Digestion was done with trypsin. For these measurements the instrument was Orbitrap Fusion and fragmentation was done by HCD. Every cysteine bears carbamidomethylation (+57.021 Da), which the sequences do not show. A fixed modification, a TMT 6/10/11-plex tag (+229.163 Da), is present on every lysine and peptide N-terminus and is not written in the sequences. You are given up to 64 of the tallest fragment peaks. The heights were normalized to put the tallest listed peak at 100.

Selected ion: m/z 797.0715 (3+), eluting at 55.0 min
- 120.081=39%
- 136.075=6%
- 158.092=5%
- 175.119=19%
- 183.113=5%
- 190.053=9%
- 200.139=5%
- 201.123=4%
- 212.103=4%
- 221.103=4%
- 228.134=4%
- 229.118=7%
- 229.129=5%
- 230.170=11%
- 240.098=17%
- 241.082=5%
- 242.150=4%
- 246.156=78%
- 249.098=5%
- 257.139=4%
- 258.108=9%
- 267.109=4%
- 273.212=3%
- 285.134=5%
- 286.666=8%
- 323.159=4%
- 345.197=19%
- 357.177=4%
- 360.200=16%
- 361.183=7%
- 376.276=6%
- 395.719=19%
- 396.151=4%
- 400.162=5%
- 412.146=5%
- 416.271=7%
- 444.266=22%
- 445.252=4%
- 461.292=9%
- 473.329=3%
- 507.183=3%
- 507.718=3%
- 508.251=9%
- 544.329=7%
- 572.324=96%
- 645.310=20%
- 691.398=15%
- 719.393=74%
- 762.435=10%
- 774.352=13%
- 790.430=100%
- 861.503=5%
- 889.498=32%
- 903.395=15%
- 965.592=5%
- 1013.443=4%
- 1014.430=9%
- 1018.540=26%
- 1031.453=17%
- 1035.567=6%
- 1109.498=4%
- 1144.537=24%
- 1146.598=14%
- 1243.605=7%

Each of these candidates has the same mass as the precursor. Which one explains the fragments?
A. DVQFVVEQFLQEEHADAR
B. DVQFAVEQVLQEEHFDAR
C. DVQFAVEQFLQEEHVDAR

B = DVQFAVEQVLQEEHFDAR. A count of matched b and y ions gives 7 for A, 19 for B and 12 for C.

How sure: secure
Peak annotations:
120.081 → F immonium
158.092 → y1-NH3
175.119 → y1
200.139 → internal-VQ-CO
201.123 → internal-VE-CO
228.134 → internal-VQ
229.118 → internal-VE
229.129 → y2-NH3
230.170 → tag ion
240.098 → internal-EQ-H2O
242.150 → internal-LQ
246.156 → y2
249.098 → internal-EH-H2O
257.139 → internal-HF-CO
258.108 → internal-EQ
267.109 → internal-EH
285.134 → internal-HF
323.159 → y5++
345.197 → b1
357.177 → internal-VEQ
361.183 → y3
396.151 → internal-EEH
400.162 → internal-HFD
416.271 → a2
444.266 → b2
507.718 → y8-NH3++
508.251 → y4
544.329 → a3
572.324 → b3
645.310 → y5
691.398 → a4
719.393 → b4
762.435 → a5
774.352 → y6
790.430 → b5
861.503 → a6
889.498 → b6
903.395 → y7
1013.443 → y8-H2O
1014.430 → y8-NH3
1018.540 → b7
1031.453 → y8
1144.537 → y9
1146.598 → b8
1243.605 → y10